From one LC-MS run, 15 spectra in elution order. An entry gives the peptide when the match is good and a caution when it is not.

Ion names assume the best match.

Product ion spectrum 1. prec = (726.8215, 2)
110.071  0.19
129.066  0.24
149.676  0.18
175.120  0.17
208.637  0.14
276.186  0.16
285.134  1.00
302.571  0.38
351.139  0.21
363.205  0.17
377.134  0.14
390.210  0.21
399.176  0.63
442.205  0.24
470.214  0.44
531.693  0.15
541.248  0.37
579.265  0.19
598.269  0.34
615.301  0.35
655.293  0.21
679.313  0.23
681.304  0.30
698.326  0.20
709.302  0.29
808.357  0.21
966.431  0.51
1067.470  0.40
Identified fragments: y1 +R (175.12), y4 +GTG (390.21), y6 +SW[Oxidation] (679.31), y7 +E (808.36), y9 +SA (966.43), y10 +T (1067.47), y11^2 +Q (598.27), b2 +AG (129.07)
Putative IDs: {"AGEQTSAESW[Oxidation]GTGR": 0.75}
Precursor neutral mass: 1451.628 Da

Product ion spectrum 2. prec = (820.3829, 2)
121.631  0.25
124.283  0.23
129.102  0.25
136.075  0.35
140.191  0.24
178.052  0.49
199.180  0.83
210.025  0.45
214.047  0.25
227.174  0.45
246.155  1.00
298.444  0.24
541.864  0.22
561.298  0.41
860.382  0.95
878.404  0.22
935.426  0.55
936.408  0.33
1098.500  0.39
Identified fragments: y2 +AR (246.16), y5 +VTD (561.30), y7 +W[Oxidation]D (878.40), y8 +G (935.43), y9 +Y (1098.50), b2 +LL (227.17), y7-H2O (860.38), a2 (199.18), imm(Y) (136.08)
Putative IDs: {"LLADEYGW[Oxidation]DVTDAR": 0.40}
Precursor neutral mass: 1638.751 Da

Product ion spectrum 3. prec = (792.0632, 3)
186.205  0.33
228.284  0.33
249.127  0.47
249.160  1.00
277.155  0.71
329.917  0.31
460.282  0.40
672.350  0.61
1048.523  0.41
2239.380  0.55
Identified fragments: y4 (460.28), y6 +PD (672.35), y19^2 (1048.52), b2 +LY (277.16), a2 (249.16)
Putative IDs: {"LYVTYFEGNKEGGLEPDLEAK as its M+2 isotope": 0.60}
Precursor neutral mass: 2373.168 Da (M+2 peak)

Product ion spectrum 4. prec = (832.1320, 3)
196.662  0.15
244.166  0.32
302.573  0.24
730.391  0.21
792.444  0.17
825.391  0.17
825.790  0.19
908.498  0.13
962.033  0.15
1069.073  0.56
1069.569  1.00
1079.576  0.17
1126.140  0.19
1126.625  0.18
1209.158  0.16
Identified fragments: y2 +PK (244.17), b13^2 (730.39), b18^2 (962.03), b20^2 +VD (1069.07), p-H2O^3 (825.79), b20^2 iso1 (1069.57)
Putative IDs: {"RIQEAFEIATSGRPGPVLVDLPK as its M+1 isotope": 0.60}
Precursor neutral mass: 2493.374 Da (M+1 peak)

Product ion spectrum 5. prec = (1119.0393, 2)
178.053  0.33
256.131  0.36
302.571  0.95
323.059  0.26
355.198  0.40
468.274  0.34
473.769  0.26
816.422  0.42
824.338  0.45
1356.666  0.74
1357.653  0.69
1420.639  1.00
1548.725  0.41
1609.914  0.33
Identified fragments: y7 (824.34), y13 (1420.64), y14 +Q (1548.73), b5 (468.27), b8 +GYQ (816.42), int. PSAV (355.20)
Putative IDs: {"IPSAVGYQPTLAVDM[Oxidation]GGMQER as its M+1 isotope": 0.30, "IPSAVGYQPTLAVDMGGM[Oxidation]QER as its M+1 isotope": 0.30}
The fragments leave the site open.
Precursor neutral mass: 2236.064 Da (M+1 peak)

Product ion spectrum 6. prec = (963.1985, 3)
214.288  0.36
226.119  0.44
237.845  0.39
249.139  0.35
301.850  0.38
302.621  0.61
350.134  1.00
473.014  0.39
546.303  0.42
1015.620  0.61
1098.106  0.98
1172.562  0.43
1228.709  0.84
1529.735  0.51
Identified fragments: y11 (1015.62), y14 +GGV (1228.71), y23^2 (1098.11), b3 +SFD (350.13), b14 (1529.74), int. PGA (226.12)
Putative IDs: {"SFDVNKPGAEIEELKGGVAGGSILTGVLK as its M+2 isotope": 0.60}
Precursor neutral mass: 2886.574 Da (M+2 peak)

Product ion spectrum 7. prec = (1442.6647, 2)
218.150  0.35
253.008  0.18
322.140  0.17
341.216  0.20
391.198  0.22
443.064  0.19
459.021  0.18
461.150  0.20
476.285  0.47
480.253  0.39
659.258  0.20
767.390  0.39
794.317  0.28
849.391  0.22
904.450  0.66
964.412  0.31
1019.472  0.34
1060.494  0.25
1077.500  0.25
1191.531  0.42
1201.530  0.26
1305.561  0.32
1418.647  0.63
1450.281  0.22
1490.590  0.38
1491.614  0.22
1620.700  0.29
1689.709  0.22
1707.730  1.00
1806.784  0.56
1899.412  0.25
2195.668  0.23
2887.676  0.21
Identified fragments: y2 +AK (218.15), y7 (767.39), y8 +H (904.45), y9 +D (1019.47), y11 +GD (1191.53), y12 +N (1305.56), y13 +L (1418.65), y15 +SD (1620.70), y16 +S (1707.73), y17 +V (1806.78), b4 (341.22), b8 (849.39), b9 +D (964.41), b10 +I (1077.50), y16-H2O (1689.71), int. GYT (322.14), int. TEDD (461.15)
Putative IDs: {"GILGYTEDDIVSSDLNGDDHSSIFDAK as its M+1 isotope": 0.99}
PTMs: none; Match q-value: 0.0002; From protein: Glyceraldehyde-3-phosphate dehydrogenase (ASPBRDRAFT_196232, A0A1L9UKG1); Precursor neutral mass: 2883.315 Da (M+1 peak); Order taken from the database: G1-G4, Y5-D8, S13-D14, G17-D18, S21-D25, A26-K27

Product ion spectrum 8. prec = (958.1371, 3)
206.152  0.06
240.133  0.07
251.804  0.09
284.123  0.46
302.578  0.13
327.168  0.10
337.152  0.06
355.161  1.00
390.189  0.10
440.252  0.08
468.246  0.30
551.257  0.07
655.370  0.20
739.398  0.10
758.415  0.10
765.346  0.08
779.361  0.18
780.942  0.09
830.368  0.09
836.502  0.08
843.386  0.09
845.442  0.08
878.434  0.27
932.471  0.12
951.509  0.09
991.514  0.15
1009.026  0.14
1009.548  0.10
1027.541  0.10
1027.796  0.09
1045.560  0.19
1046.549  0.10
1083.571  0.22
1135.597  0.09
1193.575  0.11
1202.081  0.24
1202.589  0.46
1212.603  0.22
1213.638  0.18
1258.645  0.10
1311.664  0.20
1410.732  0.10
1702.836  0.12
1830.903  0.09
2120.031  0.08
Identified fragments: y6 (739.40), y10 (1083.57), y11 +E (1212.60), y12 +V (1311.66), y13 +V (1410.73), y15 +EY (1702.84), y17 +GA (1830.90), y20 +STT (2120.03), y22^2 +PW (1202.08), y23^2 +I (1258.65), b3 +DPA (284.12), b4 +A (355.16), b5 +I (468.25), y16-H2O^2 (878.43), y22-NH3^2 (1193.58), b4-H2O (337.15), a5 (440.25), int. PAA (240.13), y22^2 iso1 (1202.59)
Putative IDs: {"DPAAIPWSTTGAEYVVESTGVFTTKDK as its M+2 isotope": 0.90}
PTMs: none; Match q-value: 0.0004; From protein: Glyceraldehyde-3-phosphate dehydrogenase (ASPBRDRAFT_196232, A0A1L9UKG1); Precursor neutral mass: 2871.389 Da (M+2 peak); Order taken from the database: D1-A3, P6-W7, S8-T10, G11-A12, E13-Y14, S18-V21, F22-K27

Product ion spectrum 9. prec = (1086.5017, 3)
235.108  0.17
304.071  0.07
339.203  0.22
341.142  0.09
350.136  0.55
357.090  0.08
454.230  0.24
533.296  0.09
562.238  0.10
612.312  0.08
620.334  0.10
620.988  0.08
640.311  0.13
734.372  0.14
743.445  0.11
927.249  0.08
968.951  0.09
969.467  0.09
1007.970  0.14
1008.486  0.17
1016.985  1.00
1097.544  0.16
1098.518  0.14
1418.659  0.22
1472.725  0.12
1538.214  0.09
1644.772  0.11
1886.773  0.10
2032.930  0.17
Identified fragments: y5 (533.30), y6 +S (620.33), y7 +N (734.37), y10 +SLY (1097.54), y13 +VFE (1472.73), y15 +GD (1644.77), y19 (2032.93), y19^2 (1016.99), y20^2 +Y (1098.52), y26^3 (969.47), b2 +SF (235.11), b3 +D (350.14), y19-H2O^2 (1007.97), y19-NH3^2 (1008.49), int. PLQ (339.20), int. PLQD (454.23), int. PLQDW (640.31)
Putative IDs: {"SFDAPLQDWYPPGHGDVFESLYNSGTLDK as its M+2 isotope": 0.55, "SFDAPLQ[Deamidated]DWYPPGHGDVFESLYNSGTLDK as its M+1 isotope": 0.35}
The 1 Da shift has two readings: isotope or deamidation.
From protein: UTP--glucose-1-phosphate uridylyltransferase (ASPBRDRAFT_59659, A0A1L9U4G0); Precursor neutral mass: 3256.483 Da (M+2 peak)

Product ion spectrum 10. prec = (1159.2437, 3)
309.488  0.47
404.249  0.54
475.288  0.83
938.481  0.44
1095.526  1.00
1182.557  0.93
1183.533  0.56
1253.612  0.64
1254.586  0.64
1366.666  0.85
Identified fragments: y4 (404.25), y5 +A (475.29), y11 (1095.53), y12 +S (1182.56), y13 +A (1253.61), y14 +I (1366.67)
Putative IDs: {"DFIKNM[Oxidation]ITGTSQADC[Carbamidomethyl]AILIIASGTGEFEAGISK as its M+1 isotope": 0.55}
Precursor neutral mass: 3474.709 Da (M+1 peak)

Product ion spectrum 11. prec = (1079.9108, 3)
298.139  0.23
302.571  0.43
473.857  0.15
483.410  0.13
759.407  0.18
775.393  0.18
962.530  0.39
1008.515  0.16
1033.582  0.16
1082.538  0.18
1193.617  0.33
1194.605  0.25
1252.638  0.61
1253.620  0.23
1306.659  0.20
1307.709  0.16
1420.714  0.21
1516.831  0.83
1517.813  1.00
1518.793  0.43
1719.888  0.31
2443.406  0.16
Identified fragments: y9 (962.53), y10 +A (1033.58), y11 +C[Carbamidomethyl] (1193.62), y14 +PLL (1516.83), b12 (1252.64), b15^2 +PAE (775.39), b17 +VA (1719.89), int. PAE (298.14)
Putative IDs: {"AEAVVRVPSDLDPAEVAPLLC[Carbamidomethyl]AGVTVFNGIR as its M+2 isotope": 0.60}
Precursor neutral mass: 3236.711 Da (M+2 peak)

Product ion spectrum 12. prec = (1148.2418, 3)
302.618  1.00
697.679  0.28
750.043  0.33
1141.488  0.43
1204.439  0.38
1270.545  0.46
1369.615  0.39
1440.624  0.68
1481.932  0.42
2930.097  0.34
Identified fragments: y10 (1141.49), y11 +E (1270.55), y12 +V (1369.62), y13 +A (1440.62)
Putative IDs: {"ILGVHIIGPN[Deamidated]AGEMIAEATLAVEYGASC[Carbamidomethyl]EDIAR as its M+1 isotope": 0.40, "ILGVHIIGPNAGEMIAEATLAVEYGASC[Carbamidomethyl]EDIAR as its M+2 isotope": 0.20}
The 1 Da shift has two readings: isotope or deamidation.
Precursor neutral mass: 3441.704 Da (M+1 peak)

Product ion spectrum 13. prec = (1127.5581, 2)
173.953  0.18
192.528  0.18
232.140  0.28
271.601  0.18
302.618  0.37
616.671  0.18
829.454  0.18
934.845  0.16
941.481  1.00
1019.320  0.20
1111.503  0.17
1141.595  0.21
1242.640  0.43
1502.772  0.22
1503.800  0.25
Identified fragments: y2 +GR (232.14), y8 (941.48), y10 +TV (1141.60), y11 +T (1242.64), b10 (1111.50)
Putative IDs: {"DTNGSQFFITTVPTPWLDGR as its M+2 isotope": 0.85}
PTMs: none; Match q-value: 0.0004; From protein: Peptidyl-prolyl cis-trans isomerase (ASPBRDRAFT_44225, A0A1L9UI09); Precursor neutral mass: 2253.102 Da (M+2 peak); Order taken from the database: D1-I9, T11-V12, P13-D18, G19-R20

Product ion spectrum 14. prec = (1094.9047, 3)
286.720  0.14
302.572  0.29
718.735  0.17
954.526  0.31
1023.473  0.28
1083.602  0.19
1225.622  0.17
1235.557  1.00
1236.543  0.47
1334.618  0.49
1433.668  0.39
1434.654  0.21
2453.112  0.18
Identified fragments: y8 (1023.47), y10 +PD (1235.56), y11 +V (1334.62), y12 +V (1433.67), b10 (954.53), b11 +E (1083.60)
Putative IDs: {"AGPNLAAFLVEPIQGEAGIVVPDEDYLQEAR as its M+1 isotope": 0.60}
Precursor neutral mass: 3281.692 Da (M+1 peak)

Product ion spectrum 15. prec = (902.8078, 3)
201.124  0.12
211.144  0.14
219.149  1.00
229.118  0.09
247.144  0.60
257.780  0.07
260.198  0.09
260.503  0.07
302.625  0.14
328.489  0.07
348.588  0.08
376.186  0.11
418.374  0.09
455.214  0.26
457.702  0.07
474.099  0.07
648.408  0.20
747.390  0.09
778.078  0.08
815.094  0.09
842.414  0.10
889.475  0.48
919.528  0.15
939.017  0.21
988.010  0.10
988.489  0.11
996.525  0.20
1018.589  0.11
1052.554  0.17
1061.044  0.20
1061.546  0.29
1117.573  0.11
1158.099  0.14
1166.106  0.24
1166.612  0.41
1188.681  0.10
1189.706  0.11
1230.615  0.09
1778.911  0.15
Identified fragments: no ion series assigned
Putative IDs: none found
Precursor neutral mass: 2705.402 Da

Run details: Sample from Aspergillus brasiliensis CBS 101740. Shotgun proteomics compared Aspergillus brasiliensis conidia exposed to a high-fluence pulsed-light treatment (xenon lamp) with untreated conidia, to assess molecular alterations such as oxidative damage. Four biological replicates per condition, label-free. The sample: strain: CBS 101740; material: conidia; treatment: pulsed light; dose: 1.24 J/cm2. Proteins were digested with trypsin. The instrument in this experiment was Q Exactive HF.